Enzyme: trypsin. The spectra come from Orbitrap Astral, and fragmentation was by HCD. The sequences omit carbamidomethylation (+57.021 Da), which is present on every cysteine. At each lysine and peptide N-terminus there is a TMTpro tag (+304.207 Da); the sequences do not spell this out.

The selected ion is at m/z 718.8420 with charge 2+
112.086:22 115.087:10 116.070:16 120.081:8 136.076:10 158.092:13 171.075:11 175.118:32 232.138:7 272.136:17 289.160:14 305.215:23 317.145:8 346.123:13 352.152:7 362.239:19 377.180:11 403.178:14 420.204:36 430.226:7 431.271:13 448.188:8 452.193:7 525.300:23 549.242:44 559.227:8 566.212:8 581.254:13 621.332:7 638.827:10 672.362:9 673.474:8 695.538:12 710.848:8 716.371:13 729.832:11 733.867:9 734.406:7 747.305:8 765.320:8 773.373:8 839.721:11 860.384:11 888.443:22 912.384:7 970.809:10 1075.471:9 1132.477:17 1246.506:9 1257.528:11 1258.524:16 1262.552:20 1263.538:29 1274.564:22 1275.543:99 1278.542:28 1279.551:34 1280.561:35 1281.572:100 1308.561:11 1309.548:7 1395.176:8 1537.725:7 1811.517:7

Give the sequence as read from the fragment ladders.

In neutral form, the 2+ precursor at m/z 718.8420 has a mass of 1435.669 Da.

y ladder (C-terminus first), start = water + proton (19.018):
y1 175.118: +156.100 = R
y2 289.160: +114.042 = N
y3 420.204: +131.044 = M
y4 549.242: +129.038 = E
y6 765.320: +216.078 = a gap that fits D + T, or E + S (order open)
y7 912.384: +147.064 = F
Delta (MH+ - last y): 524.29 = a gap that fits G + Y, after taking off the terminal +304.21 (order open)

b ions read from the N-terminal end; the starting point is a proton (1.007):
b1 362.239: +361.232 = G with the terminal +304.21
b2 525.300: +163.061 = Y
b3 672.362: +147.062 = F
b5 888.443: +216.081 = a gap that fits D + T, or E + S (order open)
b? 1262.552: +374.109 = a stretch that the mass alone does not identify
Mass difference, last b ion to MH+ minus H2O: 156.11 = R

Together the steps give GYF{216.081}EMNR, with each open stretch written as its mass.

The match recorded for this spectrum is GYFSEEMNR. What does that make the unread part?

The gap of 216.081 is SE, calculated 216.075.
Calculated mass 1435.673 Da; observed 1435.669 Da.

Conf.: confident, 99%
Ions assigned: 175.118 y(1) +R, 289.160 y(2) +N, 420.204 y(3) +M, 549.242 y(4) +E, 765.320 y(6) +SE, 912.384 y(7) +F, 1075.471 y(8) +Y, 362.239 b(1) +G, 525.300 b(2) +Y, 672.362 b(3) +F, 888.443 b(5) +SE, 1262.552 b(8) +EMN, 158.092 y(1)-NH3, 272.136 y(2)-NH3, 403.178 y(3)-NH3, 747.305 y(6)-H2O, 448.188 y(7)-NH3^2, 346.123 SEE internal, 112.086 immonium R-NH3, 120.081 immonium F, 136.076 immonium Y, 305.215 whole tag